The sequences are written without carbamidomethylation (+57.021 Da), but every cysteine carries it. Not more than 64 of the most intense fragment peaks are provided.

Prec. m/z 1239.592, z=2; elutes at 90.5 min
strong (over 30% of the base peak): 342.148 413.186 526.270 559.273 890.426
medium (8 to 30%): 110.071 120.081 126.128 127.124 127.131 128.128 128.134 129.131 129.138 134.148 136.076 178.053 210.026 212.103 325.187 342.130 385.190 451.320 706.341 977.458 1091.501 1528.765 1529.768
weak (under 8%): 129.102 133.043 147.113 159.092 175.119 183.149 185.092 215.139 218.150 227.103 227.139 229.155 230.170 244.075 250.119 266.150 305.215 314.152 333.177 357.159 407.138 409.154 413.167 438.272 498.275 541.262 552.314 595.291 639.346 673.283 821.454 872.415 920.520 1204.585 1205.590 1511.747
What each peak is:
* 147.113 = y1 +K
* 218.150 = y2 +A
* 333.177 = y3 +D
* 559.273 = y5 +PE
* 706.341 = y6 +F
* 890.426 = y8 +PS
* 977.458 = y9 +S
* 1091.501 = y10 +N
* 1204.585 = y11 +L
* 1528.765 = y14 +PNL
* 342.148 = b3 +(pyro)-QVM
* 413.186 = b4 +A
* 526.270 = b5 +L
* 129.102 = y1-H2O
* 541.262 = y5-H2O
* 872.415 = y8-H2O
* 1511.747 = y14-NH3
* 314.152 = a3
* 385.190 = a4
* 498.275 = a5
* 185.092 = int. SP
* 212.103 = int. PN
* 227.103 = int. PE
* 325.187 = int. PNL
* 342.130 = int. PED
* 413.167 = int. PEDA
* 438.272 = int. PNLL
* 552.314 = int. PNLLN
* 639.346 = int. PNLLNS
* 673.283 = int. PSFPED
* 120.081 = immonium F
* 133.043 = immonium C(cam)
* 136.076 = immonium Y
* 1205.590 = y11+i
* 1529.768 = y14+i
Proposed peptide: (pyro)-QVMALCTYPNLLNSPSFPEDAK, confident
Elemental formula: C110H168N26O35S2
Monoisotopic mass: 2477.1607 Da
Explained intensity: 66%
Backbone bonds with an ion: 13 of 21
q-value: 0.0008
Protein match: Alanine aminotransferase 2 (Gpt2, Q8BGT5)
Protein positions: 111-132
Protein's organism: Mus musculus
Observed mass: 2477.169 Da
Residues the ladder does not order: Q1-M3, C6-Y8, P9-L11, P15-S16, P18-E19

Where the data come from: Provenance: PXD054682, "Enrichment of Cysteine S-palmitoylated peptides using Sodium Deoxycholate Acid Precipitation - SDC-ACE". The study covers Acyrthosiphon pisum and Mus musculus. Sample details: material: tissue membrane protein fraction (pooled TMT mix of six tissues); tmt channels: kidney, heart, brain, liver, brown adipose tissue, white adipose tissue (2 replicates each), tissue mixture; extract: SDC-ACE enriched de-palmitoylated peptides; method: TMTpro labelling, high pH RP fractionation, Orbitrap Exploris 480, HCD; fraction: high pH fraction 03. Cleavage enzyme: trypsin. Ion dissociation was performed by HCD.